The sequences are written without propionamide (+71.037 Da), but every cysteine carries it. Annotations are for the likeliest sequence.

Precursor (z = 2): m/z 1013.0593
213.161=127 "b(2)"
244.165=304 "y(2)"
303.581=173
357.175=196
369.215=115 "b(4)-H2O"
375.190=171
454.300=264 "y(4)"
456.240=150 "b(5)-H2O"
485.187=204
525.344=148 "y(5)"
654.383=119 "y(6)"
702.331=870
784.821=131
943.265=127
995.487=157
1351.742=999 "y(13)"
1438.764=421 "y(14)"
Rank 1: LVSSSLSPEGTLTVEAPLPK
Certainty: strong, 90%
Modifications: none | Elemental formula: C90H153N21O31 | Monoisotopic mass: 2024.1041 Da | Intensity explained: 57% | Cleavages seen: 7 of 19 | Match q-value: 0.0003 | Taxon: Bos taurus | Neutral mass: 2024.104 Da | Cleavage: one end was not made by the enzyme

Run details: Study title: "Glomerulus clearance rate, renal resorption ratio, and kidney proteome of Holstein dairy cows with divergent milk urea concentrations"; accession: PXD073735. Species sampled: Bos taurus. Experimental condition: strain: German Holstein; material: kidney cortex and medulla; medium: total mixed ration, 15% crude protein. Enzyme used for proteolysis: trypsin. Instrument: Q Exactive HF.